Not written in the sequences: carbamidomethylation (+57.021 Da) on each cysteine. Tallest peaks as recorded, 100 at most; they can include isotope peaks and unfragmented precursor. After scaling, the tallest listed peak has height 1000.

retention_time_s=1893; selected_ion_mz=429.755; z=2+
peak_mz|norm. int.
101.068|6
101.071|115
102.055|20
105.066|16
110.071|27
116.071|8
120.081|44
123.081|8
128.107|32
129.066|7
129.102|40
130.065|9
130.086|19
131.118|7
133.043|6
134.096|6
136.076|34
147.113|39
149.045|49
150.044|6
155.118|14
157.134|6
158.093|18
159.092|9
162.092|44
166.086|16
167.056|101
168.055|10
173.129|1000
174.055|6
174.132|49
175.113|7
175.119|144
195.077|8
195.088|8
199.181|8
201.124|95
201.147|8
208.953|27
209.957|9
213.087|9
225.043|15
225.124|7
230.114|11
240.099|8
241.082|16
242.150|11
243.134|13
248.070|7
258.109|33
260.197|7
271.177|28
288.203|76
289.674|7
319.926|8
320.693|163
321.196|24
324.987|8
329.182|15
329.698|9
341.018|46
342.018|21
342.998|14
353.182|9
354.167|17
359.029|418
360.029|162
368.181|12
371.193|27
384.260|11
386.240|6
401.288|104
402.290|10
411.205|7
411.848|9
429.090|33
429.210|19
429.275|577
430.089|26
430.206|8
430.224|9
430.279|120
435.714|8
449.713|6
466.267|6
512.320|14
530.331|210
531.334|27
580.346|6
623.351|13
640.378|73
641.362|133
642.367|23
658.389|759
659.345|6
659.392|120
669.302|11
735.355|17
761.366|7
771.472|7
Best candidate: SIQELLR
Confidence in the match: confident
Mods: none | Molecular formula: C37H67N11O12 | Calculated mass: 857.4971 Da | Explained intensity: 59% | Bond coverage: 6 of 6 | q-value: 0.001 | Measured neutral mass: 857.495 Da | Specificity: one end was not made by the enzyme
Peak annotations: imm. Q = 101.071; imm. E = 102.055; y1-NH3 = 158.093; a2 = 173.129; a2 13C = 174.132; y1 = 175.119; b2 = 201.124; EL-H2O internal = 225.124; QE-CO internal = 230.114; QE-H2O internal = 240.099; IQ internal = 242.150; EL internal = 243.134; QE internal = 258.109; y2-NH3 = 271.177; y2 = 288.203; y5-H2O^2 = 320.693; y5-H2O^2 13C = 321.196; b3 = 329.182; y5^2 = 329.698; IQE-H2O internal = 353.182; IQE internal = 371.193; y3-NH3 = 384.260; y6^2 = 386.240; y3 = 401.288; y3 13C = 402.290; y4-H2O = 512.320; y4 = 530.331; y4 13C = 531.334; y5-H2O = 640.378; y5-NH3 = 641.362; y5-NH3 13C = 642.367; y5 = 658.389; y5 13C = 659.392; y6 = 771.472

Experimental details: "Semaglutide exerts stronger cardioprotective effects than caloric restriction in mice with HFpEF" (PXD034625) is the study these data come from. Biological source: Mus musculus. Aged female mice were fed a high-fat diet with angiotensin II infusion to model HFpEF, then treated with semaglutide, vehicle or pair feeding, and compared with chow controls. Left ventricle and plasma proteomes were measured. Recorded for this sample: material: blood plasma. The digestion used trypsin. How were the ions fragmented? By HCD.